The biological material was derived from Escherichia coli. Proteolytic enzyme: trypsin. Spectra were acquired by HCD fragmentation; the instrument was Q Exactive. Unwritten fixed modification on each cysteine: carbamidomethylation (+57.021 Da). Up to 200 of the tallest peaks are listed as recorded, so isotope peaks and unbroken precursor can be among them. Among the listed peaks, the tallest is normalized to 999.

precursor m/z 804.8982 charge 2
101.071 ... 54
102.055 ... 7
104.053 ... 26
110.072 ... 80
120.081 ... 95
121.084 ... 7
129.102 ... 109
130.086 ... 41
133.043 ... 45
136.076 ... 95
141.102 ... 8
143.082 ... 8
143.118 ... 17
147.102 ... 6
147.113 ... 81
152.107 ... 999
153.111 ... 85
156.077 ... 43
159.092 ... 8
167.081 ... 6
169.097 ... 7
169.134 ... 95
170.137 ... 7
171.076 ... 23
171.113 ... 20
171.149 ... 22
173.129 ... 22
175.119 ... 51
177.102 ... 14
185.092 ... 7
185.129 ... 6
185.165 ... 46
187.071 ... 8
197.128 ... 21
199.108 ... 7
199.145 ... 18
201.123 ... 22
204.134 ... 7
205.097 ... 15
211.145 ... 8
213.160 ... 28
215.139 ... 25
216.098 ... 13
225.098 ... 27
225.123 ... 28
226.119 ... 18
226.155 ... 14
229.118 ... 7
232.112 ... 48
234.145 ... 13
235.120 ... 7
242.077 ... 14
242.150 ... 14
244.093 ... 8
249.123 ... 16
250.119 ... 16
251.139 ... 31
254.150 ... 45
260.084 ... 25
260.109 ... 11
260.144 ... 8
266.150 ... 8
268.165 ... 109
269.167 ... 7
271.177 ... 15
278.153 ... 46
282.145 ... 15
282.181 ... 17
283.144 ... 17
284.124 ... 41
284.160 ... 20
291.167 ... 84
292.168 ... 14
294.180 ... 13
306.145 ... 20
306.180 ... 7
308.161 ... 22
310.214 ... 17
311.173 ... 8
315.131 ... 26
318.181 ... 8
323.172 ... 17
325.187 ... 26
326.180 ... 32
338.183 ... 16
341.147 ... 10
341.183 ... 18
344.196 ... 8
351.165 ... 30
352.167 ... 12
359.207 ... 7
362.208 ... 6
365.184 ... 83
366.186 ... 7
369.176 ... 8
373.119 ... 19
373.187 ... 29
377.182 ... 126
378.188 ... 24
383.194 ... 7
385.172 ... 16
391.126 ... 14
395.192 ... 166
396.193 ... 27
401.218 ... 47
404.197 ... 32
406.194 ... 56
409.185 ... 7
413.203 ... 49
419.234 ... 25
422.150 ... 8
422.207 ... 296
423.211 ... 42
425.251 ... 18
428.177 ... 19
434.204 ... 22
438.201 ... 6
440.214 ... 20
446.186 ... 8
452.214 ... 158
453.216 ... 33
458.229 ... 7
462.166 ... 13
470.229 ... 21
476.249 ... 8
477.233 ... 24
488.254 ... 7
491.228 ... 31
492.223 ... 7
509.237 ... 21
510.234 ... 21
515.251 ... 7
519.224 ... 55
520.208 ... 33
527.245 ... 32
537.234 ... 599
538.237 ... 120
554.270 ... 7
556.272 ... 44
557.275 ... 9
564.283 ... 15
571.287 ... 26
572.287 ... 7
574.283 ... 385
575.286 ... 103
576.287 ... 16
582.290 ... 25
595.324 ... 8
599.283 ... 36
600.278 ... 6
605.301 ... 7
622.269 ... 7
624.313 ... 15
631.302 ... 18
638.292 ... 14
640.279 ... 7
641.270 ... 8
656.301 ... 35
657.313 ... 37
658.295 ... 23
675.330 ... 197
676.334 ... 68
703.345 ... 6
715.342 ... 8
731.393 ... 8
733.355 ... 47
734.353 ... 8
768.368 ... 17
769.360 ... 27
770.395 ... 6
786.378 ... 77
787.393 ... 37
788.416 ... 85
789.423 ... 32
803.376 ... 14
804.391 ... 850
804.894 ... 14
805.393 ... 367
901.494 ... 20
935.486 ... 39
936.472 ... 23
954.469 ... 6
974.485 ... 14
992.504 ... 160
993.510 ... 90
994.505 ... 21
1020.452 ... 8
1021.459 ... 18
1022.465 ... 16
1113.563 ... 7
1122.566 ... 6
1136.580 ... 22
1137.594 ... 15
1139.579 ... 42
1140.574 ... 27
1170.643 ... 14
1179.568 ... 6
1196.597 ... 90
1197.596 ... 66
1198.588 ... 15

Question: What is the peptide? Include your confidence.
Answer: ESK(+68.03)GFGFITPADGSK (prob. 90%)

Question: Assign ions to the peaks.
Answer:
| m/z | ion |
|---|---|
| 147.113 | y(1) |
| 234.145 | y(2) |
| 291.167 | y(3) |
| 406.194 | y(4) |
| 477.233 | y(5) |
| 574.283 | y(6) |
| 675.330 | y(7) |
| 788.416 | y(8) |
| 935.486 | y(9) |
| 992.504 | y(10) |
| 1139.579 | y(11) |
| 1196.597 | y(12) |
| 413.203 | b(3) |
| 470.229 | b(4) |
| 129.102 | y(1)-H2O |
| 130.086 | y(1)-NH3 |
| 556.272 | y(6)-H2O |
| 1179.568 | y(12)-NH3 |
| 395.192 | b(3)-H2O |
| 452.214 | b(4)-H2O |
| 599.283 | b(5)-H2O |
| 656.301 | b(6)-H2O |
| 102.055 | a(1) |
| 804.894 | precursor(2+) |
| 244.093 | internal-ADG |
| 284.124 | internal-PAD |
| 318.181 | internal-GFI |
| 323.172 | internal-SK(+68.03)G-H2O |
| 341.147 | internal-PADG |
| 341.183 | internal-SK(+68.03)G |
| 344.196 | internal-FIT-H2O |
| 352.167 | internal-FGF |
| 362.208 | internal-FIT |
| 385.172 | internal-TPAD |
| 401.218 | internal-K(+68.03)GF |
| 409.185 | internal-GFGF |
| 428.177 | internal-PADGS |
| 488.254 | internal-SK(+68.03)GF |
| 120.081 | Imm-F |
| 121.084 | Imm-F iso1 |
| 292.168 | y(3) iso1 |
| 396.193 | b(3)-H2O iso1 |
| 453.216 | b(4)-H2O iso1 |
| 557.275 | y(6)-H2O iso1 |
| 575.286 | y(6) iso1 |
| 576.287 | y(6) iso2 |
| 676.334 | y(7) iso1 |
| 789.423 | y(8) iso1 |
| 993.510 | y(10) iso1 |
| 994.505 | y(10) iso2 |
| 1140.574 | y(11) iso1 |
| 1197.596 | y(12) iso1 |

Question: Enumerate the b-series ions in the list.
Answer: b3 and b4.

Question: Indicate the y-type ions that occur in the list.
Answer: y1, y2, y3, y4, y5, y6, y7, y8, y9, y10, y11 and y12.

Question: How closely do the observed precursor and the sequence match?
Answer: The error is -0.8 ppm relative to the theoretical m/z of 804.8988.